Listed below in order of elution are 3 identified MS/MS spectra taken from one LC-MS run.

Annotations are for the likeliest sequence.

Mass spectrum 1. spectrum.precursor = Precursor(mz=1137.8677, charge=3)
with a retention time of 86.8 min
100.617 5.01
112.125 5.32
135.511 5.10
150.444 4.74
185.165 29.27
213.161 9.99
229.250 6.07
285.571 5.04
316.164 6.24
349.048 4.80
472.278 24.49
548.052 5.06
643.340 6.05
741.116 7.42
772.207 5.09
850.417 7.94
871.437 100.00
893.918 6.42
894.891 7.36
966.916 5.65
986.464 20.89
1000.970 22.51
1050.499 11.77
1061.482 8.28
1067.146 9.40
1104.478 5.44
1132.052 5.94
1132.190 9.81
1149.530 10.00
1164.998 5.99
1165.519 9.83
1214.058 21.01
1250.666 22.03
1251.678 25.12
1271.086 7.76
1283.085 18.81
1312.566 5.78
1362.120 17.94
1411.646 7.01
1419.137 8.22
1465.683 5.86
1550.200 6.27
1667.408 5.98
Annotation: y8+ (871.437); a2+ (185.165); y4+ (472.278); b18++ (1000.970); y9+ (986.464); y22++ (1283.085); y24++ (1362.120); b19++ (1050.499); y10+ (1149.530); b2+ (213.161); precursor-NH3+++ (1132.190); y28+++ (1067.146); y25++ (1419.137); b15++ (850.417); b22++ (1271.086); y12+ (1411.646); b16++ (893.918); y6+ (643.340); b20++ (1132.052)
Peptide call: VITNFNSAHDTDRN[Deamidated]LSVDVYYDPMGNPLDK
Match confidence: 90%
Bonds covered: 13 of 29
Neutral mass: 3410.581 Da
Residues the ladder does not order: V1-I2, T3-F5, S7-A8, H9-L15, V17-D18, P23-M24, G25-N26, P27-K30

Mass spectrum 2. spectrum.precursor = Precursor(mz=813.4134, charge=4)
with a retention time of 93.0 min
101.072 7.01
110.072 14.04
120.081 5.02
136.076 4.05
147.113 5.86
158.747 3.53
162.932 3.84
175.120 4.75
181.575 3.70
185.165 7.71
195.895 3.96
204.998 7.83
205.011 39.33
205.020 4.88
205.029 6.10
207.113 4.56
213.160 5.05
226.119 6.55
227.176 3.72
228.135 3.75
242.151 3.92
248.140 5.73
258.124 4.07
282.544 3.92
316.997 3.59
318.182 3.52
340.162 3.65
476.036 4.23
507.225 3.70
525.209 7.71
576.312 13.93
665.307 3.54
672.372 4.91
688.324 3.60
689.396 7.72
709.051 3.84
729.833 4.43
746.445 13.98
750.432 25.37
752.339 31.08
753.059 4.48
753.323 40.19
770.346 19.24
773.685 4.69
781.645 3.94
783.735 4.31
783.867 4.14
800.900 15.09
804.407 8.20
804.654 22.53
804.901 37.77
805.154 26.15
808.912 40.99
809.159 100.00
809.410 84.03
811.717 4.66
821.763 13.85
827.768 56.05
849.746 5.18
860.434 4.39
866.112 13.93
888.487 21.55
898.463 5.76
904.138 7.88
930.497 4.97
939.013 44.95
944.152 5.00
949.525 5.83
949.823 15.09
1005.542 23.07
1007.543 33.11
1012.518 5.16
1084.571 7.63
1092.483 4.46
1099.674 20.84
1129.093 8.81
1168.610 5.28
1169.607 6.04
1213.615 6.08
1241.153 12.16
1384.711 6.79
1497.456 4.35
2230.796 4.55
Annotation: precursor-NH3++++ (809.159); precursor-NH3++++ iso1 (809.410); y21+++ (827.768); y16++ (939.013); precursor-H2O++++ (808.912); b6-NH3+ (753.323); y17++ (1007.543); b6-H2O+ (752.339); y13++ (750.432); y15++ (888.487); b6+ (770.346); Imm-H (110.072); y5+ (576.312); y22+++ (866.112); y21++ (1241.153); y6+ (689.396); b4-NH3+ (525.209); a1+ (101.072); PQ internal (226.119); a2+ (248.140); Imm-F (120.081); y16-NH3++ (930.497); y6-NH3+ (672.372); y1+ (175.120); b9-NH3+ (1092.483); b12-NH3++ (729.833); b2-H2O+ (258.124); IQ internal (242.151); LL internal (227.176); PQN internal (340.162)
Peptide call: QFEHLDPQNQHTFEARDLELLIQTATR
Match confidence: 90%
Bonds covered: 9 of 26
Neutral mass: 3249.624 Da
Residues the ladder does not order: Q1-L5, P7-Q10, F13-E14, A15-L21, Q23-T26

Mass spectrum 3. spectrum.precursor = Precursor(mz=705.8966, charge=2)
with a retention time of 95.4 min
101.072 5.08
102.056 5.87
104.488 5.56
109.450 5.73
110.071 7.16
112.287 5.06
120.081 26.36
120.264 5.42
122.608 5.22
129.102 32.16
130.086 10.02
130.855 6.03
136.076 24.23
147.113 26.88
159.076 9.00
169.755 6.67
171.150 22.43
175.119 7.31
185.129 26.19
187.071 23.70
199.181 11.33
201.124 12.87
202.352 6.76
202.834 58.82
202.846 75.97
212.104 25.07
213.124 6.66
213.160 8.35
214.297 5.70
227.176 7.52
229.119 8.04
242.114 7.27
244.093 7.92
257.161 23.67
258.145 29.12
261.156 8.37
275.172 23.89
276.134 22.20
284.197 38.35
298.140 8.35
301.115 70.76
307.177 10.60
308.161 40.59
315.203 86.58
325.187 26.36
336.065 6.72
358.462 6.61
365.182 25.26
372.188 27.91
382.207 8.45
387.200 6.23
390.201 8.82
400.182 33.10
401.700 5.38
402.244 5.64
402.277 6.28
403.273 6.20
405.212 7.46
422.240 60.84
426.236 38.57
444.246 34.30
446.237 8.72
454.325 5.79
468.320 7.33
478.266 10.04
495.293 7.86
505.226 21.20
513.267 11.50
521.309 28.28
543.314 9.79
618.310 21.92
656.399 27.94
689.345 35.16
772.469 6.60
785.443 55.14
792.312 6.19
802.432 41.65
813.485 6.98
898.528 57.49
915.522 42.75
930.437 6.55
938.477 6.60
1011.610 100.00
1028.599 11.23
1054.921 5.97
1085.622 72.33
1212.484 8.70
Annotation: y10+ (1085.622); y8+ (915.522); y7+ (802.432); b3-NH3+ (308.161); LGL internal (284.197); y6+ (689.345); y1-H2O+ (129.102); y3-H2O+ (372.188); y1+ (147.113); b3+ (325.187); b4-NH3+ (365.182); b2+ (212.104); y5+ (618.310); y4+ (505.226); y9+ (1028.599); b3-H2O+ (307.177); b5-NH3+ (478.266); y1-NH3+ (130.086); y10++ (543.314); y3+ (390.201); b4+ (382.207); y2+ (261.156); b5+ (495.293); Imm-E (102.056)
Peptide call: NPLGLIIALDENK via the M+1 peak
Match confidence: 90%
Bonds covered: 11 of 12
Neutral mass: 1409.779 Da (M+1 peak)
Residues the ladder does not order: N1-P2

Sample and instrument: The sample analysed here came from Homo sapiens. Recorded for this sample: material: saliva; clinical group: healthy. The peptides result from digestion with trypsin. The experiment used HCD for fragmentation.